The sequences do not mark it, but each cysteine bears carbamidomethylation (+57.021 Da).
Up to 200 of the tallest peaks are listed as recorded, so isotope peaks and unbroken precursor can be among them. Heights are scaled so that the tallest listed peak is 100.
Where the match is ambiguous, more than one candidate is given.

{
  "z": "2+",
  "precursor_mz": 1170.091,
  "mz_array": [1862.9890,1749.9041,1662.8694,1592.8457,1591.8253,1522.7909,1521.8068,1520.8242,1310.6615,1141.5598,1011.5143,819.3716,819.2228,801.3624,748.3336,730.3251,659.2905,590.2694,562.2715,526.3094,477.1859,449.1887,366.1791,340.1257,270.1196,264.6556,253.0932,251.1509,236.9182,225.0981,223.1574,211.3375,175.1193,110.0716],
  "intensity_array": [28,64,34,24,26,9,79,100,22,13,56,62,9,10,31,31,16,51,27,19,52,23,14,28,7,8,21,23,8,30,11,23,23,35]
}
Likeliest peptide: SHDHLSAAPLAVEPTTGETHLR (confidence 99%)
PTMs: none | Molecular formula: C100H159N31O34 | Theoretical neutral mass: 2338.1666 Da | Explained intensity: 81% | Cleavages seen: 11 of 21 | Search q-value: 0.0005 | Taxon: Cupriavidus necator | Residues the ladder does not order: S1-H2, P9-L10, A11-E13, P14-E18, T19-L21
Ion assignments: 1520.8242 -> y14, 1749.9041 -> y17, 819.3716 -> b8, 1011.5143 -> y9, 477.1859 -> b4, 590.2694 -> b5, 110.0716 -> immonium H, 1662.8694 -> y16, 730.3251 -> b7-H2O, 748.3336 -> b7, 225.0981 -> b2, 1862.9890 -> y18, 340.1257 -> b3, 562.2715 -> a5, 1591.8253 -> y15, 175.1193 -> y1, 449.1887 -> a4, 251.1509 -> internal HL, 1310.6615 -> y12, 253.0932 -> internal HD, 526.3094 -> y4, 659.2905 -> b6-H2O, 366.1791 -> internal DHL, 801.3624 -> b8-H2O

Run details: The sample was prepared from Cupriavidus necator H16. The sample: strain: Re2058/pCB113 (derived from H16); material: promoter pull-down eluate from crude protein extract; medium: mineral salts medium with canola oil and urea; treatment: promoter DNA pull-down. The peptides result from digestion with trypsin. MS used: Q Exactive HF. Fragment m/z values are singly charged equivalents where a charge could be assigned, and as recorded otherwise.